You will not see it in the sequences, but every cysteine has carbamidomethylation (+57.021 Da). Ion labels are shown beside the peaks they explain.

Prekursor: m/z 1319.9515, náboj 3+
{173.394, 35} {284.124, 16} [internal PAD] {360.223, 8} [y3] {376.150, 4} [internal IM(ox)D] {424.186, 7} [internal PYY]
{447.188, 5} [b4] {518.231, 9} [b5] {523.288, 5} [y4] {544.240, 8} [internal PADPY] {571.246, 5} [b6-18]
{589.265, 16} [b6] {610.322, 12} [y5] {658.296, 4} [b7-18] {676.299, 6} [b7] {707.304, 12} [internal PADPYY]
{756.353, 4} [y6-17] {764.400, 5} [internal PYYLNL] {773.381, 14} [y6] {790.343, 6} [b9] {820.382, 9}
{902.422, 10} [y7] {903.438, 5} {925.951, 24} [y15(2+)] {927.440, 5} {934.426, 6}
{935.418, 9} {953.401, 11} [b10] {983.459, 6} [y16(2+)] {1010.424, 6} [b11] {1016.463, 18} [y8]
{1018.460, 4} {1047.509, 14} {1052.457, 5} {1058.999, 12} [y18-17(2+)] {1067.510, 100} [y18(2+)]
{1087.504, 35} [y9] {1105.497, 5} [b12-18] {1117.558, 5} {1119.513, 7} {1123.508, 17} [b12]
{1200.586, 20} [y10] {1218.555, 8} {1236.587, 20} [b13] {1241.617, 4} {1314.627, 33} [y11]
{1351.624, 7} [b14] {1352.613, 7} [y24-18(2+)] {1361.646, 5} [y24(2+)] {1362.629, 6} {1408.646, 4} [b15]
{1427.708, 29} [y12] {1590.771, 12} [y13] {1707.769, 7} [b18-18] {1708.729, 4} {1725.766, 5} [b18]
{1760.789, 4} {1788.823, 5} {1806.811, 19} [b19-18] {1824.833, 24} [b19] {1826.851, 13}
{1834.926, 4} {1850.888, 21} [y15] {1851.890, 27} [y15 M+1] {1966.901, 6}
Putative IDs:
- AIM(ox)DAASGGYGLIDGTDTVPADPYYLNLANEYSYNVK (99%)
Calculated mass: 3956.8302 Da
Share of listed intensity explained: 80%
Cleavages seen: 26 of 36
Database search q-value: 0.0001
Protein match: Heme-binding protein A (hbpA, A0A0D8FTQ9)
Taxon: Ferrimicrobium acidiphilum
Stretches of unproven order: A1-D4, T16-T18, P20-A21, P23-Y24, N35-K37

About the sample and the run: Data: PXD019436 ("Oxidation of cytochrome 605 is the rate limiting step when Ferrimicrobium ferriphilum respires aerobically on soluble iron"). This one is from Ferrimicrobium acidiphilum DSM 19497. The sample was digested using trypsin. These are HCD spectra acquired on Orbitrap Fusion.